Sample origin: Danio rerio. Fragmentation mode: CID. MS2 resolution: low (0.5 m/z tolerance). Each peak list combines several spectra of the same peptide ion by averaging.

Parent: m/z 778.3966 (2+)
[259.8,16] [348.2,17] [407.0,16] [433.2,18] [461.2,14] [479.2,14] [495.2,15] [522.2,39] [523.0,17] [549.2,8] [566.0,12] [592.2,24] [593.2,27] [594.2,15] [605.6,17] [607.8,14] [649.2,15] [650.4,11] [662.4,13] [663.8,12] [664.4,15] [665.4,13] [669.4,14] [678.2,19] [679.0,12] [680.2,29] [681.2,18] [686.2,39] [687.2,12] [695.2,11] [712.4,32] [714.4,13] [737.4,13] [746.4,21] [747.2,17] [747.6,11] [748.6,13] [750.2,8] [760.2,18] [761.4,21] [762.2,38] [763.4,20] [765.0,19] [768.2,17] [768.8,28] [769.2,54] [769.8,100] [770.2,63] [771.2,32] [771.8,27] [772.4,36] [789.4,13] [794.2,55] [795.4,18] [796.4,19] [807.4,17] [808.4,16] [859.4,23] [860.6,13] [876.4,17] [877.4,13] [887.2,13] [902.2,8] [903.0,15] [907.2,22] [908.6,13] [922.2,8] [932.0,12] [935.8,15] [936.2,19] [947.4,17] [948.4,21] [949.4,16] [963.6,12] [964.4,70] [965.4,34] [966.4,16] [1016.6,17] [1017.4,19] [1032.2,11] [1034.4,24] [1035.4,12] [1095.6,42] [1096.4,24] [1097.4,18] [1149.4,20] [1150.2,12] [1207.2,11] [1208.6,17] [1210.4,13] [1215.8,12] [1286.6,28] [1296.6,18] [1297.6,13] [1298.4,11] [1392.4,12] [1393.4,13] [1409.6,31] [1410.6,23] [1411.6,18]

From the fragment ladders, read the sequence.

In neutral form, the 2+ precursor at m/z 778.3966 has a mass of 1554.779 Da.

With water plus a proton (19.018) as the starting point, the y ladder from the C-terminus reads:
y? 407.0: +388.0 = a gap that this step does not resolve
y? 522.2: +115.2 = D
y? 593.2: +71.0 = A
y? 680.2: +87.0 = S
y? 794.2: +114.0 = N
y? 907.2: +113.0 = L/I
y? 964.4: +57.2 = G
y? 1095.6: +131.2 = M
y? 1208.6: +113.0 = L/I
Taking the last y ion from MH+ leaves 347.2 = a gap that this step does not resolve

Reading the b ions from the N-terminus, with a proton (1.007) as the start:
b? 348.2: +347.2 = a gap that this step does not resolve
b? 461.2: +113.0 = L/I
b? 592.2: +131.0 = M
b? 649.2: +57.0 = G
b? 762.2: +113.0 = L/I
b? 876.4: +114.2 = N
b? 1034.4: +158.0 = possibly A + S, or G + T
b? 1149.4: +115.0 = D
b? 1409.6: +260.2 = possibly E + M, or F + L/I, or L/I + M(+15.99), or P + Y
Last b ion to MH+ minus water: 128.2 = K/Q

Together the steps give <gap 347.2>LMGLNSAD<gap 260.2>(K/Q), with each open stretch written as its mass. L = Leu or Ile.

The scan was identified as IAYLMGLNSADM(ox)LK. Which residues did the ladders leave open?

347.2 = IAY (calculated 347.185)
260.2 = M(ox)L (calculated 260.119)
Its calculated mass is 1554.779 Da, and the precursor gives 1554.779.

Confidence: confident
Peaks accounted for: 407.0 = y3; 522.2 = y4; 593.2 = y5; 680.2 = y6; 794.2 = y7; 907.2 = y8; 964.4 = y9; 1095.6 = y10; 1208.6 = y11; 686.2 = y12++; 348.2 = b3; 461.2 = b4; 592.2 = b5; 649.2 = b6; 762.2 = b7; 876.4 = b8; 1034.4 = b10; 1149.4 = b11; 1409.6 = b13; 1017.4 = b10-NH3; 433.2 = a4; 769.2 = precursor-H2O++; 770.2 = precursor-NH3++; 965.4 = y9 iso1; 1035.4 = b10 iso1; 1096.4 = y10 iso1; 1410.6 = b13 iso1